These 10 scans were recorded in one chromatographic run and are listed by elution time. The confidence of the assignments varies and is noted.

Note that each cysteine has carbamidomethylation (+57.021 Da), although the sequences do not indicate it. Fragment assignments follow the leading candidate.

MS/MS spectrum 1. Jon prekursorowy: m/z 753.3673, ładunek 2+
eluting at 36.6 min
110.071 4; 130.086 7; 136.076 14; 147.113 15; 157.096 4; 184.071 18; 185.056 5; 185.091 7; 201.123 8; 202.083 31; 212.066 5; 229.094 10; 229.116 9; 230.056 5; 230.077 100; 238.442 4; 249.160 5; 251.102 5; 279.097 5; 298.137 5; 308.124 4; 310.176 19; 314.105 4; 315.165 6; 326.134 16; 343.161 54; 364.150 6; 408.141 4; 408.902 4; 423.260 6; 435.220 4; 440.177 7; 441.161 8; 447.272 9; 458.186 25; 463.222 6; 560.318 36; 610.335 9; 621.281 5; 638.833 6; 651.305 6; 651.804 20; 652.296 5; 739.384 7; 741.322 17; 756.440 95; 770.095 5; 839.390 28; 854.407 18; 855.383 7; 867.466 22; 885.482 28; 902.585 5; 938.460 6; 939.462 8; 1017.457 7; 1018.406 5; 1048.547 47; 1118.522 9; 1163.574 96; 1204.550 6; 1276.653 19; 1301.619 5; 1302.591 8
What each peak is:
H immonium: 110.071
y1-NH3: 130.086
Y immonium: 136.076
y1: 147.113
int(N[+0.9840]I-CO): 201.123
a2: 202.083
b2-H2O: 212.066
int(N[+0.9840]I): 229.116
b2: 230.077
int(DY-CO): 251.102
int(DY): 279.097
y2: 310.176
a3: 315.165
b3-NH3: 326.134
b3: 343.161
int(DYE): 408.141
y3: 423.260
b4-H2O: 440.177
b4-NH3: 441.161
int(PVHL): 447.272
b4: 458.186
y4: 560.318
int(PVHLY): 610.335
y10++: 638.833
y6: 756.440
y7-H2O: 867.466
y7: 885.482
y8: 1048.547
y9: 1163.574
y10: 1276.653
Peptide candidates:
#1 NN[+0.9840]IDYEPVHLYK 0.75
#2 N[+0.9840]NIDYEPVHLYK 0.20
Same sequence; the site is what is uncertain.

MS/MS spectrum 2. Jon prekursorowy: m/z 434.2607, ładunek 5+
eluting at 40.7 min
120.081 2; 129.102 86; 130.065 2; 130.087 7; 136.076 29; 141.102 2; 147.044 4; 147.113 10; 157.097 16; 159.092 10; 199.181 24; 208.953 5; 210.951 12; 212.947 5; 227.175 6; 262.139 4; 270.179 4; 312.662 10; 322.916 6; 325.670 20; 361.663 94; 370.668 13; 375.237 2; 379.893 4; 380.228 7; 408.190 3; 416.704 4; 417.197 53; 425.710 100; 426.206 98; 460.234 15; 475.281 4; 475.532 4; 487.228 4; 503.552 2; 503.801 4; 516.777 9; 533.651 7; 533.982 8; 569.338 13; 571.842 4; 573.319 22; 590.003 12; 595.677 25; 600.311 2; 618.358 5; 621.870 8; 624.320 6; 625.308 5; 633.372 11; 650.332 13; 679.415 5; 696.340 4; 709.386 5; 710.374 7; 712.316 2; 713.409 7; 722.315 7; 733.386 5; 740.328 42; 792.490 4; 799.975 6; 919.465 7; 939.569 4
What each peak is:
a2: 129.102
y1-NH3: 130.087
Y immonium: 136.076
y1: 147.113
b2: 157.097
W immonium: 159.092
b3: 270.179
y13+++: 533.651
y13+++ isotope: 533.982
y14+++: 595.677
y10++: 621.870
y15+++: 633.372
y13++: 799.975
Peptide candidates:
#1 GVLLWDKIHKLQKGQIYK 0.90
Molecular formula: C103H167N27O24 | Mass error: -0.3 ppm

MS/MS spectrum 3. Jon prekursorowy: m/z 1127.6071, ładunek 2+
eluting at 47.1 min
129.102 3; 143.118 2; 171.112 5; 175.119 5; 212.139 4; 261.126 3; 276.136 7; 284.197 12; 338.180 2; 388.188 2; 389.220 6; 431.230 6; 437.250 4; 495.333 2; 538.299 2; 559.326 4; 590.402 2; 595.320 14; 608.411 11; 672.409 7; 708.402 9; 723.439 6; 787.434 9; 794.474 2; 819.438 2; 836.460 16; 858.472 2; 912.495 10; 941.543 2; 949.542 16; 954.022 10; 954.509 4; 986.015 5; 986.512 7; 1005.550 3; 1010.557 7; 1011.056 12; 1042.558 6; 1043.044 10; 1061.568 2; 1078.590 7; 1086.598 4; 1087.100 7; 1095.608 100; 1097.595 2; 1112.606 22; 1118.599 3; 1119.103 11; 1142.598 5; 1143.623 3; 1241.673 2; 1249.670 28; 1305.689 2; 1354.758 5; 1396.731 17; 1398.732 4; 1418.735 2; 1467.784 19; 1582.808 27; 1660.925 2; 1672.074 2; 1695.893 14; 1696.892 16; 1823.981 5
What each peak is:
a2: 143.118
b2: 171.112
y1: 175.119
int(LM[+15.9949]): 261.126
int(M[+15.9949]K): 276.136
b3: 284.197
y2: 338.180
int(LM[+15.9949]K): 389.220
b4: 431.230
y3: 437.250
y4: 538.299
b5: 559.326
y5: 595.320
b6-CH4SO: 608.411
b6: 672.409
y6: 708.402
b7-CH4SO: 723.439
b7: 787.434
b8-CH4SO: 794.474
y7-NH3: 819.438
y7: 836.460
b8: 858.472
y15++: 912.495
b9-CH4SO: 941.543
y8: 949.542
y16++: 986.015
y16++ isotope: 986.512
b9: 1005.550
y17-CH4SO++: 1010.557
y17-CH4SO++ isotope: 1011.056
y17++: 1042.558
precursor-CH4SO++: 1095.608
y9: 1112.606
precursor-H2O++: 1118.599
precursor-NH3++: 1119.103
b10: 1142.598
b11-CH4SO: 1241.673
y10: 1249.670
b11: 1305.689
b12-CH4SO: 1354.758
y11: 1396.731
b12: 1418.735
y12: 1467.784
y13: 1582.808
y14: 1695.893
y14 isotope: 1696.892
y15: 1823.981
Peptide candidates:
#1 AVLM[+15.9949]KIDAFHYIQLGTVYR 0.99
Molecular formula: C105H164N26O27S | Mass error: +0.7 ppm

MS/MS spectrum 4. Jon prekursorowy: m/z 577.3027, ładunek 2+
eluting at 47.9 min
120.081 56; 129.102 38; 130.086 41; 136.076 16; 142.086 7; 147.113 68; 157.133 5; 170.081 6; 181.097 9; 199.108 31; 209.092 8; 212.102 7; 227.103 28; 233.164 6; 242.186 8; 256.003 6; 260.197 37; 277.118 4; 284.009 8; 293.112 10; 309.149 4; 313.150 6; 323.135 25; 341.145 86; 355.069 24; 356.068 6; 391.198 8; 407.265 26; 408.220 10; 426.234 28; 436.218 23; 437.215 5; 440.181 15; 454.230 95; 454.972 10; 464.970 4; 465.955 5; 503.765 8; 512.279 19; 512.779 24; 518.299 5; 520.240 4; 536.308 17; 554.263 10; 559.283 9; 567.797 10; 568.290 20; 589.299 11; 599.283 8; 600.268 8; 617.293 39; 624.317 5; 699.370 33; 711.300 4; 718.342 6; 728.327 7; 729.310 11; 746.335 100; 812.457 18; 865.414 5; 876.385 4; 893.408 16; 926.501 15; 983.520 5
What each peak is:
F immonium: 120.081
y1-H2O: 129.102
y1-NH3: 130.086
Y immonium: 136.076
y1: 147.113
y2-H2O: 242.186
y2: 260.197
int(NLY): 391.198
y3: 407.265
b4-H2O: 437.215
int(YEF): 440.181
y4-H2O: 518.299
int(NLYE): 520.240
y4: 536.308
precursor-H2O++: 568.290
y5: 699.370
y6: 812.457
b7-H2O: 876.385
y7: 926.501
y8: 983.520
Peptide candidates:
#1 [+42.0106]-QGNLYEFLK 0.90
Molecular formula: C54H80N12O16 | Mass error: +8.1 ppm

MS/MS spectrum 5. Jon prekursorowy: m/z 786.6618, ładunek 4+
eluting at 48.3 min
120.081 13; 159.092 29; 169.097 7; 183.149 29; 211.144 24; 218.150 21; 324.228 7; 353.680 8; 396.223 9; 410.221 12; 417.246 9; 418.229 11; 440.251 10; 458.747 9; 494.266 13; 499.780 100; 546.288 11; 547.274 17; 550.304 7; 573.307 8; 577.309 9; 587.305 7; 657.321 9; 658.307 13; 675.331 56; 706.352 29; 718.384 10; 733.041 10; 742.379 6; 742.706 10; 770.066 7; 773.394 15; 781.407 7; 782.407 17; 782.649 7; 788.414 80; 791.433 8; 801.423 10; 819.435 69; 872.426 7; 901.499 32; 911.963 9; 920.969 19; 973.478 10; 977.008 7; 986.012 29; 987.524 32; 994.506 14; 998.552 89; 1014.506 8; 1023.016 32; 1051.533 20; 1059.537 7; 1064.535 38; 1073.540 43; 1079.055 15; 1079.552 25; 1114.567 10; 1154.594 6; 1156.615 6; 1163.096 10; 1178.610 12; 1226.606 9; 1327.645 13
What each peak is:
F immonium: 120.081
W immonium: 159.092
int(PA): 169.097
int(PL-CO): 183.149
int(PL): 211.144
y2: 218.150
int(PLL): 324.228
b6++: 353.680
b7++: 410.221
y4: 418.229
b4: 440.251
b8++: 458.747
b9++: 494.266
y9++: 499.780
y5: 547.274
y10++: 550.304
b5: 577.309
b10++: 587.305
y6-H2O: 657.321
y6-NH3: 658.307
y6: 675.331
b6: 706.352
int(PLQHEL): 718.384
b13++: 773.394
precursor-NH3++++: 782.407
y7: 788.414
b7-H2O: 801.423
b7: 819.435
y8: 901.499
b16-H2O++: 911.963
b16++: 920.969
y18-H2O++: 977.008
y18++: 986.012
b9: 987.524
b17++: 994.506
y9: 998.552
b18-NH3++: 1014.506
b18++: 1023.016
b19-H2O++: 1064.535
b19++: 1073.540
y19++: 1079.055
y19++ isotope: 1079.552
y20++: 1114.567
y21-NH3++: 1154.594
y11: 1156.615
y21++: 1163.096
b21++: 1178.610
Peptide candidates:
#1 TPLQHELPAWSERPPTFGTPLLQEAQ[+0.9840]AK 0.85
#2 TPLQHELPAWSERPPTFGTPLLQ[+0.9840]EAQAK 0.15
Same sequence; the site is what is uncertain.
Molecular formula: C143H219N37O43 | Mass error: +3.0 ppm

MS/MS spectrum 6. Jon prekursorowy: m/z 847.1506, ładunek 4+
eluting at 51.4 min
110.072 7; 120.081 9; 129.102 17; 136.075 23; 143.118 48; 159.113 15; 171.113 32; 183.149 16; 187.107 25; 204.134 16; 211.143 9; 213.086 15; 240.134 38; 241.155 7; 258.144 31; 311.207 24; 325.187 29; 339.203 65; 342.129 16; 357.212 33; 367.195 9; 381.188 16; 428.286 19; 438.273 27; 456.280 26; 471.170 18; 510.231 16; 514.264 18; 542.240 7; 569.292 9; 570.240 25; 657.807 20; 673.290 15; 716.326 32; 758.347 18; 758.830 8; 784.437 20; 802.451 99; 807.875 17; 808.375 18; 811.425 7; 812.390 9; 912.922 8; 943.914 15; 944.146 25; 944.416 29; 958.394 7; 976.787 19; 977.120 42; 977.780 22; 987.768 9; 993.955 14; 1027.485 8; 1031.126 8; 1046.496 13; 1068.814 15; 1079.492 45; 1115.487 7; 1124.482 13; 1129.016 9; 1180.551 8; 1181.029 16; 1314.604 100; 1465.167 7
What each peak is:
H immonium: 110.072
F immonium: 120.081
y1-H2O: 129.102
Y immonium: 136.075
a2: 143.118
b2: 171.113
int(PL-CO): 183.149
y2-NH3: 187.107
y2: 204.134
int(PL): 211.143
int(PD): 213.086
b3-H2O: 240.134
b3: 258.144
b4-H2O: 339.203
int(PDE): 342.129
b4: 357.212
y3: 367.195
int(GSHV): 381.188
a5: 428.286
b5-H2O: 438.273
b5: 456.280
int(PDEE): 471.170
y4: 514.264
int(PDEEV): 570.240
y11++: 657.807
y6: 716.326
y8-NH3: 958.394
y25+++: 977.120
y17++: 993.955
y19-NH3++: 1115.487
y20++: 1180.551
y11: 1314.604
y25++: 1465.167
Peptide candidates:
#1 GLSVVPDEEVIEMYEGSHVPLEQMSDFYGK selected as M+1 0.90
Molecular formula: C150H226N34O51S2

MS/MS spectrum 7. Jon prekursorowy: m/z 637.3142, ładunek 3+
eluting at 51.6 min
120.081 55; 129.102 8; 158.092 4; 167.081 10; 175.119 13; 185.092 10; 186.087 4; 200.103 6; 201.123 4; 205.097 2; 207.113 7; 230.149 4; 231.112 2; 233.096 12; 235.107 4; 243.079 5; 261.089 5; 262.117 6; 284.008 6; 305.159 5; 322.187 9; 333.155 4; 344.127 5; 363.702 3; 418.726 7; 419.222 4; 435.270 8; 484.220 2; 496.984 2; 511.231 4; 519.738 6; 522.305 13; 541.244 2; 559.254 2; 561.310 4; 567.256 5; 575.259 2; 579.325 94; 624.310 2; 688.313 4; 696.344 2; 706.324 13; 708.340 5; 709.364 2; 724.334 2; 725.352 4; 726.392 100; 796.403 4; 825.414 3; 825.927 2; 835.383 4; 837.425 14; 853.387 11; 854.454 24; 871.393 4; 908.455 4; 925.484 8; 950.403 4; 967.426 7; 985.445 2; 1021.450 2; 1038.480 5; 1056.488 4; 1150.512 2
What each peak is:
F immonium: 120.081
y1-NH3: 158.092
y1: 175.119
int(NA): 186.087
int(AQ): 200.103
int(SL): 201.123
int(FG): 205.097
int(SF-CO): 207.113
int(TK): 230.149
a2: 233.096
int(SF): 235.107
b2-H2O: 243.079
b2: 261.089
int(FN): 262.117
y2-NH3: 305.159
y2: 322.187
int(FNA): 333.155
b3-H2O: 344.127
y6++: 363.702
y7-H2O++: 418.726
y7-NH3++: 419.222
y3: 435.270
b8-H2O++: 484.220
b9-H2O++: 519.738
y4: 522.305
b5-H2O: 559.254
y5-H2O: 561.310
y5: 579.325
b6-H2O: 706.324
y6-NH3: 709.364
b6: 724.334
y6: 726.392
y14++: 825.414
y7-NH3: 837.425
b7-H2O: 853.387
y7: 854.454
b7: 871.393
y8-NH3: 908.455
y8: 925.484
b8-H2O: 967.426
b8: 985.445
b9-H2O: 1038.480
b9: 1056.488
Peptide candidates:
#1 EMTKSFFNAQFGSLFR 0.99
Molecular formula: C88H128N22O24S | Mass error: +0.8 ppm

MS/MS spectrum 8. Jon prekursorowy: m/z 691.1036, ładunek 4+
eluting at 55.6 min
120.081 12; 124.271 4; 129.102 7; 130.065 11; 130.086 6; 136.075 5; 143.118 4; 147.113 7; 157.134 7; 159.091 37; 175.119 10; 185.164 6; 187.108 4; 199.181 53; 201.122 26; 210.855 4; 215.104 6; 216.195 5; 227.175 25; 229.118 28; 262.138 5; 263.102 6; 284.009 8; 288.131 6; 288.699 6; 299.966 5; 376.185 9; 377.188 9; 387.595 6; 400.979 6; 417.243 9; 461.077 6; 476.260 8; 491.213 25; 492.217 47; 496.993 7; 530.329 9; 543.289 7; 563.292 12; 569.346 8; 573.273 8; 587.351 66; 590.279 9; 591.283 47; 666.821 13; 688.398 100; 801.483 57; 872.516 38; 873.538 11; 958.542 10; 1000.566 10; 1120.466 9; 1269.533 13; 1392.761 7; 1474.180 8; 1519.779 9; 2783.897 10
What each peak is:
Y immonium: 136.075
W immonium: 159.091
y1: 175.119
a2: 199.181
int(SL): 201.122
b2: 227.175
y3: 417.243
y4: 530.329
y5-H2O: 569.346
y5: 587.351
y6: 688.398
y7: 801.483
y8: 872.516
y9: 1000.566
Peptide candidates:
#1 IINTEQYM[+15.9949]HSLTWQQALTGLLER 0.90
Molecular formula: C122H193N33O38S | Mass error: -1.9 ppm

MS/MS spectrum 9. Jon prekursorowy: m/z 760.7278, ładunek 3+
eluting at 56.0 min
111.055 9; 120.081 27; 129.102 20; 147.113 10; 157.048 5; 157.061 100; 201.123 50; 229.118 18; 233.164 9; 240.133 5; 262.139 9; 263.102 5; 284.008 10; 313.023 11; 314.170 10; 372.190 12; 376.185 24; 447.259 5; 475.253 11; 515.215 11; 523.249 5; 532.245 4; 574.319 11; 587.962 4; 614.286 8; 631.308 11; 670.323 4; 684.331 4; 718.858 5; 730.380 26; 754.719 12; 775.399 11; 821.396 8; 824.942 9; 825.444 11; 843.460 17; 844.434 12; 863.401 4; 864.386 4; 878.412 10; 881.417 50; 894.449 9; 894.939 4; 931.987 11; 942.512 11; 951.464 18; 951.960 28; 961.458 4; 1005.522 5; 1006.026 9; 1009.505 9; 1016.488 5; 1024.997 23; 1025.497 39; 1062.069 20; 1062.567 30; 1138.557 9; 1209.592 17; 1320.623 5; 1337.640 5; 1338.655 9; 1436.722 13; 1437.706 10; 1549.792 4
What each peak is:
F immonium: 120.081
y1-H2O: 129.102
y1: 147.113
y2: 262.139
int(DVV): 314.170
y3: 376.185
int(LFDV): 475.253
b4-H2O: 515.215
y4: 523.249
b5-H2O: 614.286
y5: 670.323
y12++: 718.858
precursor-H2O+++: 754.719
y13++: 775.399
y14++: 824.942
y14++ isotope: 825.444
b7: 844.434
y7-H2O: 863.401
y7-NH3: 864.386
y7: 881.417
y16++: 931.987
y17++: 1005.522
y17++ isotope: 1006.026
y8: 1009.505
y18++: 1062.069
y18++ isotope: 1062.567
y9: 1138.557
y10: 1209.592
y11-NH3: 1320.623
y11: 1337.640
y12: 1436.722
y13: 1549.792
Peptide candidates:
#1 [+42.0106]-DLFDVVIVQAEKPNFFNDK 0.90
Molecular formula: C106H158N24O32 | Mass error: +6.2 ppm

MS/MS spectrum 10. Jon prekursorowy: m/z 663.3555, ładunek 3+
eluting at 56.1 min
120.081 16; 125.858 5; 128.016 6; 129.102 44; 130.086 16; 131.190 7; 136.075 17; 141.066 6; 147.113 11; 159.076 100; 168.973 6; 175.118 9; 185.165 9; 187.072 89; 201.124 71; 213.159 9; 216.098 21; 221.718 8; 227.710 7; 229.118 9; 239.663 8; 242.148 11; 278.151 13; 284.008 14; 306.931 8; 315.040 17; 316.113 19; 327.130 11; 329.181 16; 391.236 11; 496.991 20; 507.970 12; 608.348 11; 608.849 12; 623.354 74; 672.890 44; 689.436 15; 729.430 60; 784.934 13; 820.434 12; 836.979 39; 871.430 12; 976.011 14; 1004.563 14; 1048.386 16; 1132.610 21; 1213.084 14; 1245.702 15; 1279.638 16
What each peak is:
y1-H2O: 129.102
y1-NH3: 130.086
y1: 147.113
a2: 159.076
int(LV-CO): 185.165
b2: 187.072
int(LV): 213.159
int(SQ): 216.098
int(QL): 242.148
b3: 316.113
int(SQL): 329.181
y9++: 623.354
y10++: 672.890
y11++: 729.430
y12-NH3++: 784.934
y13++: 836.979
y8: 1132.610
y9: 1245.702
Peptide candidates:
#1 DAESQLVLQ[+0.9840]EWKKERK 0.90
Molecular formula: C87H142N24O29 | Mass error: +3.6 ppm

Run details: The origin of the sample is Homo sapiens. Proteolysis was carried out with trypsin. Fragmentation technique: HCD.